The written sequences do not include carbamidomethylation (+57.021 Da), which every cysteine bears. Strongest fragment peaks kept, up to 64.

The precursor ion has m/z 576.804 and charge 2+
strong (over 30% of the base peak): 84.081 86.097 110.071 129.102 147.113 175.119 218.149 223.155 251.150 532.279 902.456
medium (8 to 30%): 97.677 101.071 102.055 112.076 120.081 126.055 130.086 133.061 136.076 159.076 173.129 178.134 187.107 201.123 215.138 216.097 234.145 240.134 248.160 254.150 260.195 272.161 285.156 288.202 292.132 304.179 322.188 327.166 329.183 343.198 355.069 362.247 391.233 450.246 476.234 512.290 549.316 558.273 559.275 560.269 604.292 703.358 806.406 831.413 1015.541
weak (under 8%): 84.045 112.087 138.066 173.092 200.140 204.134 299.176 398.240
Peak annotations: [(110.071, "immonium H"), (223.155, "a2"), (251.150, "b2"), (129.102, "y1-H2O"), (902.456, "y8"), (147.113, "y1"), (86.097, "immonium L/I"), (84.081, "immonium K-NH3"), (218.149, "y2"), (549.316, "b5"), (130.086, "y1-NH3"), (1015.541, "y9"), (201.123, "y2-NH3"), (304.179, "b3-H2O"), (102.055, "immonium E"), (450.246, "b4"), (101.071, "immonium Q"), (329.183, "y3-H2O"), (476.234, "y4"), (703.358, "y6"), (322.188, "b3"), (604.292, "y5"), (831.413, "y7"), (200.140, "y2-H2O"), (84.045, "immonium E-H2O")]
Candidates:
1) HLAQVQEEAK, 0.99
Modified residues: none | Molecular formula: C49H81N15O17 | Intensity explained: 63% | Cleavages seen: 8 of 9 | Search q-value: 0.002 | Neutral mass: 1151.593 Da | Specificity: one end was not made by the enzyme

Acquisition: Enzyme used for proteolysis: trypsin. The peptide ions were fragmented by HCD; the mass spectrometer was Q Exactive Plus.